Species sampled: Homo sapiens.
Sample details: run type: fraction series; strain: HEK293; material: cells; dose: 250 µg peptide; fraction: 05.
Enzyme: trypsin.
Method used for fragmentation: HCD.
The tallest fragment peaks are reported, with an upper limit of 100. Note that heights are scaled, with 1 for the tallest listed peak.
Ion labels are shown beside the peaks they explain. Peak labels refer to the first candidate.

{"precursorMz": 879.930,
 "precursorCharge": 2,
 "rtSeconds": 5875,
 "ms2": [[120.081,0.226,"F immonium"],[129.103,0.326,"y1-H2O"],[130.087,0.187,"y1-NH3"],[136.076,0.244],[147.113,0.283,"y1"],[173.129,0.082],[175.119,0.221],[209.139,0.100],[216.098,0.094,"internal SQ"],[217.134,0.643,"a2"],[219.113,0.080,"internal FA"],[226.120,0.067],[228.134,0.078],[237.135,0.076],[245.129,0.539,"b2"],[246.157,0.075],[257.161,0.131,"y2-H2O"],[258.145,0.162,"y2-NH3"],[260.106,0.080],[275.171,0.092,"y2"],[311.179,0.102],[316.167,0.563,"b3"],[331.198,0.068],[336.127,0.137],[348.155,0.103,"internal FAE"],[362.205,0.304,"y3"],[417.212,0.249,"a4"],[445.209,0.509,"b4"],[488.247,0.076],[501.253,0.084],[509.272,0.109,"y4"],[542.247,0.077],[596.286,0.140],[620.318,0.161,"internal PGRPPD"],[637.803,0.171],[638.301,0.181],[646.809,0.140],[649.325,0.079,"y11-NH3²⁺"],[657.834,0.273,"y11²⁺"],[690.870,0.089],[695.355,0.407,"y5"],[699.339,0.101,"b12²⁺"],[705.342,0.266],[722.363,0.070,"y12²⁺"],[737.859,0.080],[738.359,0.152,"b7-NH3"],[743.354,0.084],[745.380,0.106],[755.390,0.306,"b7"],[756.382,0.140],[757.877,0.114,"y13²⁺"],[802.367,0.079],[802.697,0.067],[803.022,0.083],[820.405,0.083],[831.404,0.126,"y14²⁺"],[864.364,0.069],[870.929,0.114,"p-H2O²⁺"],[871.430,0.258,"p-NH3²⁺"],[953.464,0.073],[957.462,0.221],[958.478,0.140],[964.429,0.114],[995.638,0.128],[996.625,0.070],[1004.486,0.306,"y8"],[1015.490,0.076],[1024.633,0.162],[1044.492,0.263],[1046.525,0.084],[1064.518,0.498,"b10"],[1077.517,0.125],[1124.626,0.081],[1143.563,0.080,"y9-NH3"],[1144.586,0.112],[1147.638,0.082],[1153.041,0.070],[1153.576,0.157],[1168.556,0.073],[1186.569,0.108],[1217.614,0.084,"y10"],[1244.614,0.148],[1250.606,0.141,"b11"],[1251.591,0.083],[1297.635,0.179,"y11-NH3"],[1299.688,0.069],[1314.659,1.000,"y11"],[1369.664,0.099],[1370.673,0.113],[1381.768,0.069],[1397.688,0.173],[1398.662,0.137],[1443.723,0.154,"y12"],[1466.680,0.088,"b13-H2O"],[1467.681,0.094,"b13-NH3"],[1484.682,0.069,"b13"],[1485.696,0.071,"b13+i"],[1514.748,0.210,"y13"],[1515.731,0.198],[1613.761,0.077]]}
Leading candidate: PFAEPGRPPDWFSQK
Chance of being right: 99%
Other candidates: n/a
Mods: none | Elemental formula: C83H115N21O22 | Intensity explained: 59% | Backbone bonds with an ion: 11 of 14 | From protein: Bromodomain-containing protein 8 (BRD8, Q9H0E9) | Protein's organism: Homo sapiens | Precursor neutral mass: 1757.845 Da | Stretches of unproven order: G6-R7, P8-D10